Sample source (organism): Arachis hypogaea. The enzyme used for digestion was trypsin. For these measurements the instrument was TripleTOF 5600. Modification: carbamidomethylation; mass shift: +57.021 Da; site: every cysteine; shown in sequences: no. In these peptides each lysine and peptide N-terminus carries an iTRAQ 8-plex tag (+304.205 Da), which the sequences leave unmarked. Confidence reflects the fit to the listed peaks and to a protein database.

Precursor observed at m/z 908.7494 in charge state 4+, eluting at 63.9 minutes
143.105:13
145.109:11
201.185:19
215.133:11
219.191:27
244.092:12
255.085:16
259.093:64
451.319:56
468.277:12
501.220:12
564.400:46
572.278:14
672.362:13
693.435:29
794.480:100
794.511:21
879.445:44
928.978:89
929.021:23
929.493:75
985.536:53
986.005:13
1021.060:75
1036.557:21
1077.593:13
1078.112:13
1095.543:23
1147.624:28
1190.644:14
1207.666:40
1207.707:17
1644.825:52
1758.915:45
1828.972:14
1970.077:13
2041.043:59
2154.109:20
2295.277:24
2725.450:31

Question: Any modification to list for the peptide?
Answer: No, there is none to report.

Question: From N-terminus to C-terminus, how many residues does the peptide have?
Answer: Residue count: 28.

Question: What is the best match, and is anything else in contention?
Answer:
1. YGFTAVDRPEGFLVLAIASLGNEITELK, secure, 99%

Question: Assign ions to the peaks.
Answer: 451.32 is y1, 564.40 is y2, 693.44 is y3, 794.48 is y4, 1207.67 is y8, 468.28 is b1, 672.36 is b3, 1644.83 is b12, 879.45 is b13++, 928.98 is b14++, 1970.08 is b15, 985.54 is b15++, 1021.06 is b16++, 1077.59 is b17++, 2725.45 is b23, 1190.64 is y8-NH3, 2295.28 is b19-NH3, 1147.62 is b19-H2O++, 244.09 is internal NE

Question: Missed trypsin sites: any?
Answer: None were missed.

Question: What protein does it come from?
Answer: Poly [ADP-ribose] polymerase (Ahy_B03g068650, A0A445AAI3), residues 714 to 741; the same sequence is also encoded elsewhere (other genes: 1).